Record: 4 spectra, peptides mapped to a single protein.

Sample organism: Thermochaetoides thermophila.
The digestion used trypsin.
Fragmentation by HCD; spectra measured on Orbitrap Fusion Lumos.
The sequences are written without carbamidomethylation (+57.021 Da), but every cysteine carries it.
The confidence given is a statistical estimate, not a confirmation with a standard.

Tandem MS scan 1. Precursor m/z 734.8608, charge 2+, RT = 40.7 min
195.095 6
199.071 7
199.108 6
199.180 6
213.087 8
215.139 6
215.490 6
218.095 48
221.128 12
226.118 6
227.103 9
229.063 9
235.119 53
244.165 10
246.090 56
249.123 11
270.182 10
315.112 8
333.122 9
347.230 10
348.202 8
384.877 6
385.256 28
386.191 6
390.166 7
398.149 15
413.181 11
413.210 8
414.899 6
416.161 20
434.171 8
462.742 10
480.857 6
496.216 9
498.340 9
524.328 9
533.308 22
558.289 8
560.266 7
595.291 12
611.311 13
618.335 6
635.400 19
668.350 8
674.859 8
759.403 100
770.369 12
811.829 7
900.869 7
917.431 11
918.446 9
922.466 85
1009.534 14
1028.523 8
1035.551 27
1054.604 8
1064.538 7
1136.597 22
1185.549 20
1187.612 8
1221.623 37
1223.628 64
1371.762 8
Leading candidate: NMSTIYPEWTVK, probability 99%
Annotation:
195.095 6 ?
199.071 7 ?
199.108 6 internal-PE-CO
199.180 6 ?
213.087 8 ?
215.139 6 internal-TI
215.490 6 ?
218.095 48 a2
221.128 12 ?
226.118 6 ?
227.103 9 internal-PE
229.063 9 b2-NH3
235.119 53 ?
244.165 10 ?
246.090 56 b2
249.123 11 ?
270.182 10 ?
315.112 8 b3-H2O
333.122 9 b3
347.230 10 y3
348.202 8 ?
384.877 6 ?
385.256 28 ?
386.191 6 ?
390.166 7 internal-YPE
398.149 15 ?
413.181 11 internal-PEW
413.210 8 ?
414.899 6 ?
416.161 20 b4-H2O
434.171 8 b4
462.742 10 ?
480.857 6 ?
496.216 9 ?
498.340 9 ?
524.328 9 ?
533.308 22 y4
558.289 8 ?
560.266 7 ?
595.291 12 ?
611.311 13 ?
618.335 6 ?
635.400 19 ?
668.350 8 ?
674.859 8 ?
759.403 100 y6
770.369 12 ?
811.829 7 ?
900.869 7 ?
917.431 11 ?
918.446 9 ?
922.466 85 y7
1009.534 14 ?
1028.523 8 ?
1035.551 27 y8
1054.604 8 ?
1064.538 7 ?
1136.597 22 y9
1185.549 20 ?
1187.612 8 ?
1221.623 37 ?
1223.628 64 y10
1371.762 8 ?

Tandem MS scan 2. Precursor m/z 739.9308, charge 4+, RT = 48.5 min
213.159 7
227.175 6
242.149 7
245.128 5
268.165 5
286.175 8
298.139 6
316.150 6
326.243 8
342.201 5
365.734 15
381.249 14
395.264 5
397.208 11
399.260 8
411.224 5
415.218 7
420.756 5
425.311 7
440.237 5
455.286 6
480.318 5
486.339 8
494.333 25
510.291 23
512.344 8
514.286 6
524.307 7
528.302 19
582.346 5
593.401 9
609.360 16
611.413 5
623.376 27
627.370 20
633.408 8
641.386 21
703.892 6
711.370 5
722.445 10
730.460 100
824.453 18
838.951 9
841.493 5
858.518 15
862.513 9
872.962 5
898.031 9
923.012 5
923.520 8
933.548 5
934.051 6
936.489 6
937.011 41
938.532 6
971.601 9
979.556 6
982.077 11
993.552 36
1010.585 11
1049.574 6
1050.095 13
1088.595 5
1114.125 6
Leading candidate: KPPVDSSLLGPAAASREPVILQPFVVLR, probability 99%
Annotation:
213.159 7 internal-VI
227.175 6 internal-LL
242.149 7 internal-LQ
245.128 5 internal-PF
268.165 5 internal-LGP
286.175 8 ?
298.139 6 ?
316.150 6 ?
326.243 8 internal-VIL
342.201 5 ?
365.734 15 y6++
381.249 14 internal-LLGP
395.264 5 ?
397.208 11 ?
399.260 8 ?
411.224 5 ?
415.218 7 ?
420.756 5 ?
425.311 7 ?
440.237 5 ?
455.286 6 ?
480.318 5 ?
486.339 8 y4
494.333 25 ?
510.291 23 ?
512.344 8 ?
514.286 6 ?
524.307 7 ?
528.302 19 ?
582.346 5 ?
593.401 9 ?
609.360 16 ?
611.413 5 ?
623.376 27 ?
627.370 20 ?
633.408 8 y5
641.386 21 ?
703.892 6 ?
711.370 5 b7
722.445 10 ?
730.460 100 y6
824.453 18 b8
838.951 9 b17++
841.493 5 y7-NH3
858.518 15 y7
862.513 9 y15++
872.962 5 ?
898.031 9 y16++
923.012 5 ?
923.520 8 ?
933.548 5 y17++
934.051 6 y17++ iso1
936.489 6 ?
937.011 41 b19++
938.532 6 ?
971.601 9 y8
979.556 6 ?
982.077 11 y18++
993.552 36 b20++
1010.585 11 y19++
1049.574 6 ?
1050.095 13 b21++
1088.595 5 ?
1114.125 6 b22++

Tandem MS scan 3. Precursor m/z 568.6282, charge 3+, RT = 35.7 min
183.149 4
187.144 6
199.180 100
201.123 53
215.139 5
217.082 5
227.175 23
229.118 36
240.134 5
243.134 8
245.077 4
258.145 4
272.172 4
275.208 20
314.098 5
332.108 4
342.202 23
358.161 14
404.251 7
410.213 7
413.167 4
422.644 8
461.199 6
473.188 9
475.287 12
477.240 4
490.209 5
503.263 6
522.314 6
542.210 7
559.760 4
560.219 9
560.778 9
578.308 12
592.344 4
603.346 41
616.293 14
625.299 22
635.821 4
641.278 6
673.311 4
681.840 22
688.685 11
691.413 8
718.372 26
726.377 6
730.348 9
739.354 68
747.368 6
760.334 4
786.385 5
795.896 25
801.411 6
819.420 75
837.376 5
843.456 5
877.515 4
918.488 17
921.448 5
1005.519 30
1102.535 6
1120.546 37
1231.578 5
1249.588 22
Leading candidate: LLDLEDSVTDGAAEKK, probability 99%
Annotation:
183.149 4 ?
187.144 6 ?
199.180 100 a2
201.123 53 internal-VT
215.139 5 internal-LE-CO
217.082 5 internal-TD
227.175 23 b2
229.118 36 internal-LD
240.134 5 internal-EK-H2O
243.134 8 internal-LE
245.077 4 internal-ED
258.145 4 internal-EK
272.172 4 ?
275.208 20 y2
314.098 5 internal-EDS-H2O
332.108 4 internal-EDS
342.202 23 b3
358.161 14 internal-DLE
404.251 7 y3
410.213 7 y8++
413.167 4 ?
422.644 8 ?
461.199 6 ?
473.188 9 internal-DLED
475.287 12 y4
477.240 4 ?
490.209 5 ?
503.263 6 y10++
522.314 6 ?
542.210 7 ?
559.760 4 ?
560.219 9 ?
560.778 9 y11++
578.308 12 ?
592.344 4 ?
603.346 41 y6
616.293 14 y12-H2O++
625.299 22 y12++
635.821 4 ?
641.278 6 ?
673.311 4 ?
681.840 22 y13++
688.685 11 ?
691.413 8 ?
718.372 26 y7
726.377 6 ?
730.348 9 y14-H2O++
739.354 68 y14++
747.368 6 ?
760.334 4 ?
786.385 5 b7
795.896 25 y15++
801.411 6 y8-H2O
819.420 75 y8
837.376 5 ?
843.456 5 ?
877.515 4 ?
918.488 17 y9
921.448 5 ?
1005.519 30 y10
1102.535 6 y11-H2O
1120.546 37 y11
1231.578 5 y12-H2O
1249.588 22 y12

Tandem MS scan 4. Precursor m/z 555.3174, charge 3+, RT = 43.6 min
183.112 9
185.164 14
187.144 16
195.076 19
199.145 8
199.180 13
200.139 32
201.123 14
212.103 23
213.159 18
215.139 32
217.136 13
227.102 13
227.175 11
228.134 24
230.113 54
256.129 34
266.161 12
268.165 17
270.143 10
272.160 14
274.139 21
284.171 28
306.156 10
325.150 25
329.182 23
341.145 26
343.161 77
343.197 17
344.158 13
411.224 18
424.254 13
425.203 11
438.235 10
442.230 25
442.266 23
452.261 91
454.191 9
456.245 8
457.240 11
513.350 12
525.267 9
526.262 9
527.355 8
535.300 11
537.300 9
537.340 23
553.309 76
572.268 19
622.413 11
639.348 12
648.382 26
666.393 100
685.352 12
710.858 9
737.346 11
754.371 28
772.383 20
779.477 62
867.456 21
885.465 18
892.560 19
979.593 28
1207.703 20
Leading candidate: TQNIDLSLILTPAHK, probability 99%
Annotation:
183.112 9 internal-LS-H2O
185.164 14 ?
187.144 16 internal-LT-CO
195.076 19 ?
199.145 8 ?
199.180 13 internal-LI-CO
200.139 32 internal-NI-CO
201.123 14 internal-LS
212.103 23 b2-H2O
213.159 18 ?
215.139 32 internal-LT
217.136 13 ?
227.102 13 ?
227.175 11 internal-LI
228.134 24 internal-NI
230.113 54 b2
256.129 34 ?
266.161 12 y2-H2O
268.165 17 ?
270.143 10 internal-TPA
272.160 14 ?
274.139 21 ?
284.171 28 y2
306.156 10 internal-PAH
325.150 25 ?
329.182 23 ?
341.145 26 ?
343.161 77 internal-NID
343.197 17 ?
344.158 13 b3
411.224 18 ?
424.254 13 ?
425.203 11 ?
438.235 10 ?
442.230 25 ?
442.266 23 ?
452.261 91 y4
454.191 9 ?
456.245 8 internal-NIDL
457.240 11 b4
513.350 12 ?
525.267 9 ?
526.262 9 ?
527.355 8 ?
535.300 11 y5-H2O
537.300 9 ?
537.340 23 ?
553.309 76 y5
572.268 19 b5
622.413 11 ?
639.348 12 ?
648.382 26 y6-H2O
666.393 100 y6
685.352 12 b6
710.858 9 ?
737.346 11 ?
754.371 28 b7-H2O
772.383 20 b7
779.477 62 y7
867.456 21 b8-H2O
885.465 18 b8
892.560 19 y8
979.593 28 y9
1207.703 20 y11

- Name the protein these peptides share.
  Glutamate synthase [NADH] (CTHT_0008270, G0S005, Chaetomium thermophilum).